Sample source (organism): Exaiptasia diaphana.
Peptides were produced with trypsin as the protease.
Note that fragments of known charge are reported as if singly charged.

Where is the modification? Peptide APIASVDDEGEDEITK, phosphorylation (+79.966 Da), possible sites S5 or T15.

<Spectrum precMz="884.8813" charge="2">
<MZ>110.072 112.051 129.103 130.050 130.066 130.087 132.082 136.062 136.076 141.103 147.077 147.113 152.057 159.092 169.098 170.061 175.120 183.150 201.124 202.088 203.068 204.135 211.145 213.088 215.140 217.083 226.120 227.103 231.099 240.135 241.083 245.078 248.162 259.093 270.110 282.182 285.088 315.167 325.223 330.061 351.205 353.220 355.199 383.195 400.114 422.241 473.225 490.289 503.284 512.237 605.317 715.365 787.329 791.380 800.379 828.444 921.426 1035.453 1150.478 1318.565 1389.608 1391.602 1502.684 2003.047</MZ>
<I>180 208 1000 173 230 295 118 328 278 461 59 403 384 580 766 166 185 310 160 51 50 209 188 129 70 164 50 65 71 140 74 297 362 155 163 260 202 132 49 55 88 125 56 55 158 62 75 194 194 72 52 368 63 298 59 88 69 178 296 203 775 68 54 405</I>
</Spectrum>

It sits on S5: APIAS[+79.9663]VDDEGEDEITK. The evidence from y2 at 248.162, y7 at 791.380 and y10 at 1150.478 fits S5 and not T15.

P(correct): 99%
Assignments: 129.103 (y1-H2O); 130.087 (y1-NH3); 141.103 (a2); 147.113 (y1); 169.098 (b2); 248.162 (y2); 282.182 (b3); 325.223 (a4); 353.220 (b4); 422.241 (b5-H3PO4); 490.289 (y4); 605.317 (y5); 791.380 (y7); 800.379 (y15-H3PO4^2+); 1035.453 (y9); 1150.478 (y10); 1318.565 (y12-H3PO4); 1389.608 (y13-H3PO4); 1502.684 (y14-H3PO4)